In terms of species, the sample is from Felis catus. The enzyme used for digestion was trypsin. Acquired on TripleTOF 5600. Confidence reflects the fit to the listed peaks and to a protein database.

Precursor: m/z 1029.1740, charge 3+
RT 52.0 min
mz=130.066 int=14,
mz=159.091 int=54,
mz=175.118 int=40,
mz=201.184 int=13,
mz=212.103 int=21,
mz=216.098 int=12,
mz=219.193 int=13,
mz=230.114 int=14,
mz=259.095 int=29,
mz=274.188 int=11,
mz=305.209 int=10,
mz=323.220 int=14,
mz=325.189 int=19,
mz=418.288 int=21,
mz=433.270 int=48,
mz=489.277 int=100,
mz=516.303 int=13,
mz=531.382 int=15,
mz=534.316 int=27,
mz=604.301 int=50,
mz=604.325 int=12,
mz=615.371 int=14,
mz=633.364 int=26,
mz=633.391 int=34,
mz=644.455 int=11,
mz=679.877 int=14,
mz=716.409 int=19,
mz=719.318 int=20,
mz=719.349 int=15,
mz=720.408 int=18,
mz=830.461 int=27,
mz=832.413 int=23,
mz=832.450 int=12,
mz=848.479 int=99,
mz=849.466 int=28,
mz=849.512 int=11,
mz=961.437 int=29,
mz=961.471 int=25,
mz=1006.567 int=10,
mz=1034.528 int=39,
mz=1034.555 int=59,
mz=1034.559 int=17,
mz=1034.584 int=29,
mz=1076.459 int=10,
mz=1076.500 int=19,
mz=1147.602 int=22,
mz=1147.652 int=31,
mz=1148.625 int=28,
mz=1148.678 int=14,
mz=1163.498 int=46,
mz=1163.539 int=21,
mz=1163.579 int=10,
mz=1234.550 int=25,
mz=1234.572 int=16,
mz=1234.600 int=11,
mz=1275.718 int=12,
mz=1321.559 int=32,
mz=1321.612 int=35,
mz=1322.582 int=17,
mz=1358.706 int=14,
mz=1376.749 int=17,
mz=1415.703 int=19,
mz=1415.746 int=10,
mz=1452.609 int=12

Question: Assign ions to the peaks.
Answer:
175.118 → y1
274.188 → y2
489.277 → y4
604.301 → y5
719.318 → y6
832.413 → y7
961.471 → y8
1076.500 → y9
1163.498 → y10
1234.550 → y11
1321.612 → y12
1452.609 → y13
433.270 → b1
534.316 → b2
633.391 → b3
720.408 → b4
848.479 → b5
1034.559 → b6
1147.652 → b7
1275.718 → b8
1376.749 → b9
961.437 → y18-17^2
516.303 → b2-18
615.371 → b3-18
830.461 → b5-18
1006.567 → a6
212.103 → internal-QT-18
216.098 → internal-SQ
230.114 → internal-QT
159.091 → W immonium
305.209 → tag ion

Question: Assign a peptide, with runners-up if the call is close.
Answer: [iTRAQ8plex]-QTVSQWLQTLSGMSASDELDDSQVR
Probability: 99%
Alternative assignments: n/a

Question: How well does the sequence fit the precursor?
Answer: The computed m/z is 1029.1732; the error is therefore +0.8 ppm.

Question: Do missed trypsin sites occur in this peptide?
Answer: No missed sites.

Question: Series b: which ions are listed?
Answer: b1, b2, b3, b4, b5, b6, b7, b8 and b9.